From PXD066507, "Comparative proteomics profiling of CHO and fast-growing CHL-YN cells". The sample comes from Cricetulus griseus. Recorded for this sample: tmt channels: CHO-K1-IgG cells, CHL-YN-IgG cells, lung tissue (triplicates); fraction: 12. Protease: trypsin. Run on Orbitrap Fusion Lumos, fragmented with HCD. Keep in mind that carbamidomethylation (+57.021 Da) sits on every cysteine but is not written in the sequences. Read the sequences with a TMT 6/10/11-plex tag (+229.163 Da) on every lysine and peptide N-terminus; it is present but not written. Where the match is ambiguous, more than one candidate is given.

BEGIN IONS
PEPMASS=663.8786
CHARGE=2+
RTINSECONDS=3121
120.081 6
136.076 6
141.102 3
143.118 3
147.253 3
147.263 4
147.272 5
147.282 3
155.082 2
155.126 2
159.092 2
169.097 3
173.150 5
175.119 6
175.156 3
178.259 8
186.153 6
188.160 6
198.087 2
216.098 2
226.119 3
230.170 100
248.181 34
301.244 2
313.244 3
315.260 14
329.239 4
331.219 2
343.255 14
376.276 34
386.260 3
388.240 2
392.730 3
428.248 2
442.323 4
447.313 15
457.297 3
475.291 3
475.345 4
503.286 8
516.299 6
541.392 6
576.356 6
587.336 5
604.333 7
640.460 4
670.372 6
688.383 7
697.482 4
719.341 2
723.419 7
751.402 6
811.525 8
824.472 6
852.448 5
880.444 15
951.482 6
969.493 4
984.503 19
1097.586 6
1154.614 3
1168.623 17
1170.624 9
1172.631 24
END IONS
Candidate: ICTFEAK, probability 99%
Monoisotopic mass: 1325.7419 Da
Error: +0.6 ppm
Explained intensity: 52%
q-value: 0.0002
Protein match: EPM2A-interacting protein 1 (Epm2aip1, G3HTA6)
Labelled peaks: immonium F (120.081); whole tag (230.170); a1 (315.260); b1 (343.255); y1 (376.276); y2 (447.313); a2 (475.291); b2 (503.286); y3 (576.356); b3 (604.333); y4 (723.419); b4 (751.402); y5 (824.472); a5 (852.448); b5 (880.444); b6 (951.482); y6 (984.503)